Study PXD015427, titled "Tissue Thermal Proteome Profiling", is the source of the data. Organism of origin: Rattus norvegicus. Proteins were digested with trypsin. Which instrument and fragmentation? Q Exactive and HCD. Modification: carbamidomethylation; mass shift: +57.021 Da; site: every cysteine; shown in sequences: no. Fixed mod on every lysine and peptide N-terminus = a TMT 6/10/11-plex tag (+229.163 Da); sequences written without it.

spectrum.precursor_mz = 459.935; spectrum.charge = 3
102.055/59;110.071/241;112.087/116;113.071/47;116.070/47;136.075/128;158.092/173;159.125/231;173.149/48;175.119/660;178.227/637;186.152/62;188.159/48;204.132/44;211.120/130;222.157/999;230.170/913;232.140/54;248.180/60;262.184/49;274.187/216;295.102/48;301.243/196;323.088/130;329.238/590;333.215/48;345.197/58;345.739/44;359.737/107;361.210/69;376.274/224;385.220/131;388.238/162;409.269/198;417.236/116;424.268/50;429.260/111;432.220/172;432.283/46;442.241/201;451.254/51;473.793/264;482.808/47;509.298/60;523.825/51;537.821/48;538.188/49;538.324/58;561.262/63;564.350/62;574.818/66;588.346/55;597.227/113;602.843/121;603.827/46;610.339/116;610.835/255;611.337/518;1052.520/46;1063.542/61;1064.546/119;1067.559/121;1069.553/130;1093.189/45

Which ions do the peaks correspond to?
175.119 y1 +R | 432.220 y3 +QE | 561.262 y4 +E | 509.298 y6 2+ +KV | 361.210 b1 +M | 359.737 b2 2+ +K | 409.269 b3 2+ +V | 473.793 b4 2+ +E | 537.821 b5 2+ +Q | 158.092 y1-NH3 | 333.215 a1 | 102.055 immonium E | 112.087 immonium R-NH3 | 230.170 cleaved tag | 538.324 b5 2+ isotope

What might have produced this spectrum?
MKVEQER [0.98]

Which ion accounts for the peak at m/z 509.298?
The ion at m/z 509.298 is y6 2+, corresponding to the last 6 residues (KVEQER), charge 2+.

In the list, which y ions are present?
y1, y3, y4 and y6.